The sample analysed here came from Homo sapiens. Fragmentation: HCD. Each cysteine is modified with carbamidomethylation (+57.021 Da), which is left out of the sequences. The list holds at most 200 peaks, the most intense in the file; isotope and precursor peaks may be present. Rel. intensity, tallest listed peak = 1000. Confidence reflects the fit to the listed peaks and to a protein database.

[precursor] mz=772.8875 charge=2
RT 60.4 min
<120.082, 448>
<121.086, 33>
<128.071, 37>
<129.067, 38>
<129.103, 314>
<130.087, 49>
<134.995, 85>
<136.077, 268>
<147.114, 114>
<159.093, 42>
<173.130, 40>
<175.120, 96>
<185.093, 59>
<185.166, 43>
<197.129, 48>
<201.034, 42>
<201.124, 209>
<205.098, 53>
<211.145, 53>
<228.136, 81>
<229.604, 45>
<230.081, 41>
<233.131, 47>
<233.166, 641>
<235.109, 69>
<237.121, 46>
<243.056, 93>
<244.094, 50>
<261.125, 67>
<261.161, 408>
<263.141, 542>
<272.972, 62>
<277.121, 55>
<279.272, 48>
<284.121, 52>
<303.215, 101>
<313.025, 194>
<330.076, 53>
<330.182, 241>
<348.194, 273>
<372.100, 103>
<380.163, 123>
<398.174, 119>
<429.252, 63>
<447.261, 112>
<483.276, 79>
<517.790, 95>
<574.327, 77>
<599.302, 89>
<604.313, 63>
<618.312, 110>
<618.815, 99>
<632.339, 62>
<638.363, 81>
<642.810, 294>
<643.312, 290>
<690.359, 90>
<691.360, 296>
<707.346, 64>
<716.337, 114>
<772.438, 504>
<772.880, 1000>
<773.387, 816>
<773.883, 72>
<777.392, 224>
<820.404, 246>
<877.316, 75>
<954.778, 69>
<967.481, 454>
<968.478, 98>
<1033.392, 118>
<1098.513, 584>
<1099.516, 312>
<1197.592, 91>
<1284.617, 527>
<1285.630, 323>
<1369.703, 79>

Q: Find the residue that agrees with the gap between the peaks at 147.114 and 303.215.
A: A difference of 156.101 is observed; it matches arginine (R), residue mass 156.101.

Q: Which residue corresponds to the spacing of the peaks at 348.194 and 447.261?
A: Spacing 99.067 -> valine (V), residue mass 99.068.

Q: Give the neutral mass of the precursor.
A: The calculation (m/z − 1.00728) × 2 returns 1543.760 Da.

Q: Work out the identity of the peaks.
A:
mz,ion
147.11,y1
303.22,y2
691.36,y5
820.40,y6
967.48,y7
1098.51,y8
1197.59,y9
599.30,y9++
1284.62,y10
642.81,y10++
261.16,b2
348.19,b3
447.26,b4
129.10,y1-H2O
130.09,y1-NH3
707.35,y11-H2O++
330.18,b3-H2O
429.25,b4-H2O
233.17,a2
235.11,FS internal
277.12,FE internal
120.08,immonium F
121.09,immonium F iso1
643.31,y10++ iso1
968.48,y7 iso1
1099.52,y8 iso1
1285.63,y10 iso1

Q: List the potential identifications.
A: {"LFSVMFEQMERK": 0.99}